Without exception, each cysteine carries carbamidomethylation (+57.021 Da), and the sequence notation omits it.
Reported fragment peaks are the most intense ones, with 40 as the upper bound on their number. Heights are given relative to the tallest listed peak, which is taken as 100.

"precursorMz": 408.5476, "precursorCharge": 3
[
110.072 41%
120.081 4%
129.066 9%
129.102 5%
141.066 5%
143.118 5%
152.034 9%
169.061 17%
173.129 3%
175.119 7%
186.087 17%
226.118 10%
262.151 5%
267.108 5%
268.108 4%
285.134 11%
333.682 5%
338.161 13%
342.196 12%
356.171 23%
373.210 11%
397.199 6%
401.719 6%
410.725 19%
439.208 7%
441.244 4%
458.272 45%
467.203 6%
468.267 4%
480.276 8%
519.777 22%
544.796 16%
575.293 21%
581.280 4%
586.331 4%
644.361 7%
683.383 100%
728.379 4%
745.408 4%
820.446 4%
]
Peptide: GQAFHPQPVSR, probability 99%
Share of listed intensity explained: 74%; Backbone bonds with an ion: 7 of 10; Source protein: Leucine-rich repeats and immunoglobulin-like domains protein 1 (LRIG1, Q96JA1); Protein positions: 944-954; Organism: Homo sapiens; Precursor neutral mass: 1222.621 Da; Residues whose order the peaks leave open: G1-Q2, A3-F4, P8-V9
Annotated peaks: [(683.383, "y6"), (458.272, "y4"), (110.072, "imm H"), (356.171, "internal AFH"), (519.777, "y9++"), (575.293, "y10-NH3++"), (410.725, "y7++"), (169.061, "b2-NH3"), (186.087, "b2"), (342.196, "y6++"), (285.134, "internal FH"), (226.118, "internal PQ"), (175.119, "y1"), (401.719, "y7-H2O++"), (333.682, "y6-NH3++"), (262.151, "y2"), (120.081, "imm F"), (441.244, "y4-NH3"), (586.331, "y5"), (820.446, "y7")]

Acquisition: Organism: Homo sapiens. The proteins had been digested by trypsin. Fragmentation: HCD.